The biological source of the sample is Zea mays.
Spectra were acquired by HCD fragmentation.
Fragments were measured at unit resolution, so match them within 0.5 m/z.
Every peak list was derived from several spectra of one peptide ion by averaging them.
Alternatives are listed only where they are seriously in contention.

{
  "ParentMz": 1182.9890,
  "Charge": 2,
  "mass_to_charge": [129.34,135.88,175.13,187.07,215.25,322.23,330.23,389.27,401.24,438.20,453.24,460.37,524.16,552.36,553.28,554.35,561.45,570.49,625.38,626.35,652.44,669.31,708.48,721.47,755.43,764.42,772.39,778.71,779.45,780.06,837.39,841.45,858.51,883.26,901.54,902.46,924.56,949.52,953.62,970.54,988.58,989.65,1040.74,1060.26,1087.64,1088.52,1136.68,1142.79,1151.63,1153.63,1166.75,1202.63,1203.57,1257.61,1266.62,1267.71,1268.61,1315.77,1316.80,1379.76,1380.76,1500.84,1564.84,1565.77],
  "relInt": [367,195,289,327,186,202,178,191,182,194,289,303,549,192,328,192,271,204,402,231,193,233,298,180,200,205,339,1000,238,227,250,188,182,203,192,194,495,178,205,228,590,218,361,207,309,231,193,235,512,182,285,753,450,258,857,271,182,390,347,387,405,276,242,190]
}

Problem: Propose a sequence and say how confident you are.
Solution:
#1 DVDQNNDGQIDYSEFTAMM[Oxidation]R, 85%
#2 DVDQNNDGQIDYSEFTAM[Oxidation]MR, 10%
The doubt is over which residue is modified.

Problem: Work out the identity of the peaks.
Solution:
175.13 y1
187.07 a2
215.25 b2
322.23 y2
330.23 b3
453.24 y3
524.16 y4
625.38 y5
669.31 b6-NH3
755.43 y6-NH3
772.39 y6
841.45 b8-NH3
858.51 b8
901.54 y7
970.54 y8-H2O
988.58 y8
989.65 y8 isotope
1151.63 y9
1266.62 y10
1267.71 y10 isotope
1379.76 y11
1380.76 y11 isotope
1564.84 y13
1565.77 y13 isotope

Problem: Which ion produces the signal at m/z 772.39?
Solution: At m/z 772.39 the ion is y6, which denotes the last 6 residues (FTAMMR), charge 1+.

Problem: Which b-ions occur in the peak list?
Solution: b2, b3 and b8.

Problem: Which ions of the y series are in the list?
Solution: y1, y2, y3, y4, y5, y6, y7, y8, y9, y10, y11 and y13.